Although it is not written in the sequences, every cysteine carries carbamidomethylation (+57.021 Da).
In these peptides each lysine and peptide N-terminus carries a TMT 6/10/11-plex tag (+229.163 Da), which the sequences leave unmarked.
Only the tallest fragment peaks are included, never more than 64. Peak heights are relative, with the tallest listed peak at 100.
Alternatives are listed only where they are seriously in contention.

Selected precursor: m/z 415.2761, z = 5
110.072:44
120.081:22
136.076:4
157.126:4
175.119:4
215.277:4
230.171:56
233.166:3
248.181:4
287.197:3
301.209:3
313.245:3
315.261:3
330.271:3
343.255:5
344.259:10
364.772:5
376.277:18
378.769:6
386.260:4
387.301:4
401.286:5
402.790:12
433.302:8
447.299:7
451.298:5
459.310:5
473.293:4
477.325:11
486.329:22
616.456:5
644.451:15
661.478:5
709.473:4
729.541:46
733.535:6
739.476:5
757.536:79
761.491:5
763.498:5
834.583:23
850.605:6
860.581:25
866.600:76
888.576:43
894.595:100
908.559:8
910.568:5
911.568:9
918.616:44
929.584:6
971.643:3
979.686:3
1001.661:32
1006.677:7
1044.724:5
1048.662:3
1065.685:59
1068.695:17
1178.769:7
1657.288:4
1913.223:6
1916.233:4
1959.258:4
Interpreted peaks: 894.595: b4; 757.536: b3; 866.600: a4; 1065.685: y5; 230.171: intact tag; 729.541: a3; 918.616: y4; 110.072: immonium H; 120.081: immonium F; 376.277: y1; 644.451: b2; 402.790: y3 2+; 1178.769: y6; 733.535: y2; 616.456: a2; 451.298: y4-NH3 2+; 1048.662: y5-NH3
Suggested sequence: GKLHIFNAKK (prob. 0.99)
PTMs: only the fixed ones | Formula: C86[13C]16H170N20[15N]4O20 | Mass error: -0.0 ppm | Explained intensity: 62% | Backbone bonds with an ion: 8 of 9 | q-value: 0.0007 | Precursor neutral mass: 2071.344 Da

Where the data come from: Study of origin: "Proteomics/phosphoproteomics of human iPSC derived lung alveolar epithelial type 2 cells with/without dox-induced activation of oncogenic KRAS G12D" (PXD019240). The analysed material came from Homo sapiens. Proteins were cut into peptides with trypsin. Data acquired on Q Exactive HF-X. Where isotope peaks gave a fragment's charge, it was converted to its singly charged m/z.